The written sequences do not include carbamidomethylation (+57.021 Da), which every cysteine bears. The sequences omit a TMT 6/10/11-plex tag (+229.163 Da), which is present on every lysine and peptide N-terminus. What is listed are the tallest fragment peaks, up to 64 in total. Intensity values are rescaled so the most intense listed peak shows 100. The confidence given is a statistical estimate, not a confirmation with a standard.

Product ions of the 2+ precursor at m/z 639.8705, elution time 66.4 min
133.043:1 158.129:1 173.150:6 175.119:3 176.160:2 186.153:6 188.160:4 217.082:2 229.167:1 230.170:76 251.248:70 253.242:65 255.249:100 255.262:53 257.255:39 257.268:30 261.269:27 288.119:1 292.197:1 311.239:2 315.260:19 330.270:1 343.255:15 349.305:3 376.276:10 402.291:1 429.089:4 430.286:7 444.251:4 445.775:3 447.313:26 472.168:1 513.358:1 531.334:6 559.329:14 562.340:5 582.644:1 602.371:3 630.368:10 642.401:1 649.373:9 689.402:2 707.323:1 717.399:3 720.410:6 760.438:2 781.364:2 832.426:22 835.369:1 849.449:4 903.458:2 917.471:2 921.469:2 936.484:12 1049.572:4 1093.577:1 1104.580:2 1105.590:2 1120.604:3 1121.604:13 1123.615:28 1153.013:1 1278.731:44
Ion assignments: 376.276 (y1), 447.313 (y2), 562.340 (y3), 649.373 (y4), 720.410 (y5), 849.449 (y6), 936.484 (y7), 343.255 (b1), 430.286 (b2), 559.329 (b3), 630.368 (b4), 717.399 (b5), 832.426 (b6), 903.458 (b7), 315.260 (a1), 402.291 (a2), 531.334 (a3), 602.371 (a4), 689.402 (a5), 1278.731 (parent), 288.119 (int. SEA), 230.170 (whole tag)
Rank 1: ISEASDAK
Posterior probability: 0.99
Close rivals: none close
Modifications: only the fixed ones
Chemical formula: C49[13C]8H97N11[15N]2O19
Error: +2.5 ppm
Bond coverage: 7 of 7
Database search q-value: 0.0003
Measured neutral mass: 1277.726 Da
Residues whose order the peaks leave open: none

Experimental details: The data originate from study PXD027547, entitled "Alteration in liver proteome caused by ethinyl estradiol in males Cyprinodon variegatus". Species sampled: Cyprinodon variegatus. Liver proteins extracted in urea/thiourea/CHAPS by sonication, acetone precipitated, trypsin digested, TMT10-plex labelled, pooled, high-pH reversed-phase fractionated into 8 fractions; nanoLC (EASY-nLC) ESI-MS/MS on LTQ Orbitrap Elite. The peptides come from proteins digested with trypsin. These spectra were measured on LTQ Orbitrap Elite.